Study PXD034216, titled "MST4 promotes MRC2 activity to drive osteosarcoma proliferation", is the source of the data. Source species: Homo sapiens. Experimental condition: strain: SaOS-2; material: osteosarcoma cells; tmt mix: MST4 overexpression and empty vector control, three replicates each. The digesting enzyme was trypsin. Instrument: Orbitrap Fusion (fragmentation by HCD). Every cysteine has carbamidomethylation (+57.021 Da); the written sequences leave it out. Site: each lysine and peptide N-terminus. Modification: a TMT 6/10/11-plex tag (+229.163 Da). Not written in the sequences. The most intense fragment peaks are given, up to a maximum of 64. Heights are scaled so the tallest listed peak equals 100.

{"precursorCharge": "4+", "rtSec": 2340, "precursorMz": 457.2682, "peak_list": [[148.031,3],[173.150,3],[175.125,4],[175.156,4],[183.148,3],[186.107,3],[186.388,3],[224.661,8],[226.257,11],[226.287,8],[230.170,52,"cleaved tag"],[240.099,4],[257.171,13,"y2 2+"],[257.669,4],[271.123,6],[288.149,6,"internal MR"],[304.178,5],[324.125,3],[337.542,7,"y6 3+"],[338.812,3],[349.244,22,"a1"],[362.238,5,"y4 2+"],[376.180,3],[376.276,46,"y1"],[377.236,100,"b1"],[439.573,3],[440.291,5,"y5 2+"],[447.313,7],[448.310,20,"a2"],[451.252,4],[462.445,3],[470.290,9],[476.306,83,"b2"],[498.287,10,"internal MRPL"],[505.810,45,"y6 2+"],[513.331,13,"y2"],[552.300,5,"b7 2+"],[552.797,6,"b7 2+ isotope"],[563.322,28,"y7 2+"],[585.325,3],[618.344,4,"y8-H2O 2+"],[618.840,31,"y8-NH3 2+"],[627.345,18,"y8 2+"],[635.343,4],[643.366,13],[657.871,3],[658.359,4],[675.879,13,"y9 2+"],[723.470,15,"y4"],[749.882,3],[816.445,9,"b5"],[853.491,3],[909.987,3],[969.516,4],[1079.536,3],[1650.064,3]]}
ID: FVPQDMRPLHK
Chance of being right: 0.99
Elemental formula: C78[13C]8H138N20[15N]2O19S
Explained intensity: 78%
Source protein: Dedicator of cytokinesis protein 4 (DOCK4, Q8N1I0)
Taxon: Homo sapiens
Order not fixed by the main ion series: P8-L9